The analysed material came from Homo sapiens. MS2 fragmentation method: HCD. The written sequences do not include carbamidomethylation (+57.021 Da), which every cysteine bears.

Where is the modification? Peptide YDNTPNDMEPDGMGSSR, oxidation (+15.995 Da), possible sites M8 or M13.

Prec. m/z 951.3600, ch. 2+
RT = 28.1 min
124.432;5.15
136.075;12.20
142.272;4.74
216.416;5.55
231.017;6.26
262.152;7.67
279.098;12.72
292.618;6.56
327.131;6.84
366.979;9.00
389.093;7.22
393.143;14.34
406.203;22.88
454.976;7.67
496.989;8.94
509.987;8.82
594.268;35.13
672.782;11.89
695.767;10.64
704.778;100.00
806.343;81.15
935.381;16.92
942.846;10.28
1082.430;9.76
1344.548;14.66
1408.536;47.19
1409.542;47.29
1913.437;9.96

Site: M8. Peptide: YDNTPNDM[Oxidation]EPDGMGSSR. Compatible with y6+ at 594.268, y8+ at 806.343 and y9+ at 935.381: M8. Not compatible: M13.

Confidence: 0.90
Ions assigned: 136.08 immonium Y; 262.15 y2+; 279.10 b2+; 327.13 internal PND; 393.14 b3+; 406.20 y4+; 594.27 y6+; 672.78 y13-CH4SO++; 695.77 y13-H2O++; 704.78 y13++; 806.34 y8+; 935.38 y9+; 942.85 prec-NH3++; 1082.43 y10+; 1344.55 y13-CH4SO+; 1408.54 y13+; 1409.54 y13+ M+1